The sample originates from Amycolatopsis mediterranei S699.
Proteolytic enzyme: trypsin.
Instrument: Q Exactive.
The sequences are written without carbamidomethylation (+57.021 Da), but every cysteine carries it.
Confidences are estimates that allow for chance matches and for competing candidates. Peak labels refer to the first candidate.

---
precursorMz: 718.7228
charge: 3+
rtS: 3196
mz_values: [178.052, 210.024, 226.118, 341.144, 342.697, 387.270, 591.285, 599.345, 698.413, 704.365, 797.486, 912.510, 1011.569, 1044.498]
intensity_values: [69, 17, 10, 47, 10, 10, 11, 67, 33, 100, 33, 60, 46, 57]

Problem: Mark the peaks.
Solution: y3 +VLR (387.270), y5 +PD (599.345), y6 +V (698.413), y7 +V (797.486), y8 +D (912.510), y9 +V (1011.569), b5 (591.285), b6 +L (704.365), b9 +PQD (1044.498), int PQ (226.118), int PQD (341.144)

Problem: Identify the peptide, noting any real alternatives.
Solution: GRDYVLPQDVVDVVPDVLR
Estimated probability: 99%
Runners-up: none in contention

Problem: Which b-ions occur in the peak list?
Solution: b5, b6 and b9.

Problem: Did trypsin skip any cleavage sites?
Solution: missed=1; after R2.

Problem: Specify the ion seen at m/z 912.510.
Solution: You are looking at y8 at m/z 912.510, which corresponds to the last 8 residues (DVVPDVLR), charge 1+.

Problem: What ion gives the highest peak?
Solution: The identity of the m/z 704.365 peak is b6: the first 6 residues (GRDYVL), charge 1+.